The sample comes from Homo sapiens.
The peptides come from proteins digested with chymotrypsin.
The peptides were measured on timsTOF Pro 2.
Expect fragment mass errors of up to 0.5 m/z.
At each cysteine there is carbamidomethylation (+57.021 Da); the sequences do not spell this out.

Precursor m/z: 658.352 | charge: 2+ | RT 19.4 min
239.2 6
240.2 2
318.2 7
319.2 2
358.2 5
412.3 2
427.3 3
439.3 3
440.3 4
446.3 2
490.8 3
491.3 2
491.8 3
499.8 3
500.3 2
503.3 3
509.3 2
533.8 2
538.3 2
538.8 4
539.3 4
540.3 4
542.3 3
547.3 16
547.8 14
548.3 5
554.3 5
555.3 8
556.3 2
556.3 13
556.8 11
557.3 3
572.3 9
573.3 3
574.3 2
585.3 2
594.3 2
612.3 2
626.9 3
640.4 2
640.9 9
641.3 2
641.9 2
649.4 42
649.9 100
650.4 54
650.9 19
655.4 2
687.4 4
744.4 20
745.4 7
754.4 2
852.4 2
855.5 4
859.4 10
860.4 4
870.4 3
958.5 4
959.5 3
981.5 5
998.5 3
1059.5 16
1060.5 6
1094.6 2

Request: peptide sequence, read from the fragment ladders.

At charge 2+, a precursor m/z of 658.352 gives a neutral mass of 1314.689 Da.

From a start of water plus a proton (19.018), the y ions read from the C-terminal end:
y2 318.2: +299.2 = a gap that may be L/I + W (this step gives no order)
y3 446.3: +128.1 = K/Q
y4 503.3: +57.0 = G
y6 687.4: +184.1 = a gap that may be A + L/I, or P + S (this step gives no order)
y7 744.4: +57.0 = G
y8 859.4: +115.0 = D
y9 958.5: +99.1 = V
y10 1059.5: +101.0 = T
What remains between the final y ion and the whole peptide (MH+)? 256.2 = possibly K/Q + K/Q

From the N-terminus, the b series, with one proton (1.007) as its origin:
b(n) 358.2: +357.2 = an unassigned stretch
b(n) 572.3: +214.1 = a gap that may be D + V, or L/I + T (this step gives no order)
b(n) 870.4: +298.1 = an unassigned stretch
b(n) 998.5: +128.1 = K/Q
What is left from the last b ion to MH+ less water: 299.2 = a gap that may be L/I + W (this step gives no order)

Together the steps give <gap 256.2>TVDG<gap 184.1>G(K/Q)<gap 299.2>, with each open stretch written as its mass.

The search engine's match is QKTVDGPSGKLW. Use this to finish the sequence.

256.2 = QK (calculated 256.154)
184.1 = PS (calculated 184.085)
299.2 = LW (calculated 299.163)
Peptide mass: 1314.693 Da (calculated).

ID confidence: 99%
Fragment annotation: {"y2": 318.2, "y3": 446.3, "y4": 503.3, "y6": 687.4, "y7": 744.4, "y8": 859.4, "y9": 958.5, "y10": 1059.5, "y11²⁺": 594.3, "b3": 358.2, "b5": 572.3, "b9": 870.4, "b10": 998.5, "b11²⁺": 556.3, "b2-H2O": 239.2, "b4-H2O": 439.3, "b4-NH3": 440.3, "b5-H2O": 554.3, "b5-NH3": 555.3, "b6-NH3": 612.3, "b9-H2O": 852.4, "b10-NH3": 981.5, "b11-NH3": 1094.6, "b11-H2O²⁺": 547.3, "precursor-H2O²⁺": 649.4, "b5-NH3 M+1": 556.3, "y7 M+1": 745.4, "y8 M+1": 860.4, "y9 M+1": 959.5, "y10 M+1": 1060.5}